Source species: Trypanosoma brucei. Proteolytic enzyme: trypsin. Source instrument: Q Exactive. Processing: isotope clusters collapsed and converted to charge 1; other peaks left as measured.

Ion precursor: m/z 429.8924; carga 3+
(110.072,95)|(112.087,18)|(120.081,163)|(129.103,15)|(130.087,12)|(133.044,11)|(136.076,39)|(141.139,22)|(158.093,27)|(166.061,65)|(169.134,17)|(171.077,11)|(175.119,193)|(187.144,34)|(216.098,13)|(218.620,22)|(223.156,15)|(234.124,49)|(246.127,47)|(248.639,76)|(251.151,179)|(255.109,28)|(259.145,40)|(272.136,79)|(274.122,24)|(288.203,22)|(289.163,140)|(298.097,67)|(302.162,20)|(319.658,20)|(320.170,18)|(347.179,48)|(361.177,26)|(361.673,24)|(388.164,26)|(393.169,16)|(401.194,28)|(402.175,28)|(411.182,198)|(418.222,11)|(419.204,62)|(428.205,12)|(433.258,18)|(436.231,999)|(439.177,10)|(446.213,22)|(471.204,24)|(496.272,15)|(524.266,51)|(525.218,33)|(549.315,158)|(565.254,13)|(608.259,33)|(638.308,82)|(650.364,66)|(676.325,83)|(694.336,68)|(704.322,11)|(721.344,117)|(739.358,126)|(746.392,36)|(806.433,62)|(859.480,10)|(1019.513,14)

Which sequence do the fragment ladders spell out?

A neutral mass of 1286.655 Da follows from the precursor at m/z 429.8924 with charge 3+.

y series from the C-terminal end, starting value H2O + H+ (19.018):
y1 175.119: +156.101 = R
y2 289.163: +114.044 = N
y3 436.231: +147.068 = F
y4 549.315: +113.084 = L/I
y5 650.364: +101.049 = T
From the last y ion to the whole peptide (MH+): 637.30 = an open gap

b series, N-terminal residue first, counted from a proton (1.007):
b2 251.151: +250.144 = a gap (could be H + L/I, in either order)
b3 411.182: +160.031 = C(+57.02)
b4 524.266: +113.084 = L/I
b5 638.308: +114.042 = N
b6 739.358: +101.050 = T

Partial sequence: {250.144}C(cam)LNTLFNR. L stands for leucine or isoleucine, which have the same mass.

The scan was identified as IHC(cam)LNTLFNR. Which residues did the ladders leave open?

Gap 250.144 -> IH (250.143)
Its calculated mass is 1286.655 Da, and the precursor gives 1286.655.

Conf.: confident, 99%
Ion assignments:
m/z 175.119: y1+
m/z 289.163: y2+
m/z 436.231: y3+
m/z 218.620: y3++
m/z 549.315: y4+
m/z 650.364: y5+
m/z 251.151: b2+
m/z 411.182: b3+
m/z 524.266: b4+
m/z 638.308: b5+
m/z 319.658: b5++
m/z 739.358: b6+
m/z 158.093: y1-NH3+
m/z 272.136: y2-NH3+
m/z 418.222: y3-H2O+
m/z 419.204: y3-NH3+
m/z 746.392: y6-H2O+
m/z 859.480: y7-H2O+
m/z 1019.513: y8-H2O+
m/z 393.169: b3-H2O+
m/z 721.344: b6-H2O+
m/z 361.177: b6-H2O++
m/z 361.673: b6-NH3++
m/z 223.156: a2+
m/z 496.272: a4+
m/z 216.098: int NT
m/z 246.127: int C(cam)L-CO
m/z 274.122: int C(cam)L
m/z 298.097: int HC(cam)
m/z 388.164: int C(cam)LN
m/z 110.072: Imm-H
m/z 112.087: Imm-R-NH3
m/z 120.081: Imm-F
m/z 133.044: Imm-C(cam)